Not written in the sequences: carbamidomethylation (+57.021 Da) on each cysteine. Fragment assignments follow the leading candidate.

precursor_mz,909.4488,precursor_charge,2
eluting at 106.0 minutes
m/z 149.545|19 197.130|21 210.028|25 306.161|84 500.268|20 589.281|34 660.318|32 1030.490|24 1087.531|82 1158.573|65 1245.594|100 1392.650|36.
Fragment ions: 306.161 -> y2 | 589.281 -> y5 | 660.318 -> y6 | 1030.490 -> y10 | 1087.531 -> y11 | 1245.594 -> y13 | 1392.650 -> y14 | 1158.573 -> b13 | 197.130 -> int PV
Proposed sequence: AGTPVFSAGGAEIAPADMR
Match probability: 90%
Could also be: none
Mods: none | Formula: C78H124N22O26S | Calculated mass: 1816.8778 Da | Precursor mass error: +2.9 ppm | Bonds covered: 7 of 18 | Measured neutral mass: 1816.883 Da

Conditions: Organisms in this study: Leishmania tarentolae and Trypanosoma cruzi strain CL Brener. Cleavage enzyme: trypsin. Run on Q Exactive.